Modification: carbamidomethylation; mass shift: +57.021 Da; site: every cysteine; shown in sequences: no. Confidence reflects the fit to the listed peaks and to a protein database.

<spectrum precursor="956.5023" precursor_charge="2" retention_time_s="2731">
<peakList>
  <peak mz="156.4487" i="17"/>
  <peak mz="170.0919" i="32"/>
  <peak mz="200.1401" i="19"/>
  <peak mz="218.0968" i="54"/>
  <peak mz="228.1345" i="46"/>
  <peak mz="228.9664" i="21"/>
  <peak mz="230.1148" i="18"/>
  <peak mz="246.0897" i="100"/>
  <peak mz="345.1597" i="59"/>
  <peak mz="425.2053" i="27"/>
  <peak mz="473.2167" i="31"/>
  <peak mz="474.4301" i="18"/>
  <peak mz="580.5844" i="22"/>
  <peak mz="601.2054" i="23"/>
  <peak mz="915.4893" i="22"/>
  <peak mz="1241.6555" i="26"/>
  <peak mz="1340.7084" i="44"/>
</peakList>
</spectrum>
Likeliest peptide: NMVQVVNTFDIILYDK
Reliability: probable, 90%
Modified residues: none; Molecular formula: C87H138N20O26S; Precursor error: +4.6 ppm; Matched intensity: 70%; Backbone bonds with an ion: 6 of 15; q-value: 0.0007; Precursor neutral mass: 1910.990 Da
Matched peaks:
m/z 425.2053: y3
m/z 1241.6555: y10
m/z 1340.7084: y11
m/z 246.0897: b2
m/z 345.1597: b3
m/z 473.2167: b4
m/z 218.0968: a2
m/z 200.1401: int(VQ-CO)
m/z 228.1345: int(VQ)

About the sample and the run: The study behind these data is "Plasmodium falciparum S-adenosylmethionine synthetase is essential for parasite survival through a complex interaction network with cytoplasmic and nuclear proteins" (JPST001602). The sample: organism: Plasmodium falciparum; strain: NF54; extract: streptavidin pull-down of biotinylated proteins; method: nanoLC-MS/MS Orbitrap Exploris 480 DDA positive mode. Protease for the digest: trypsin. Frag. method: HCD.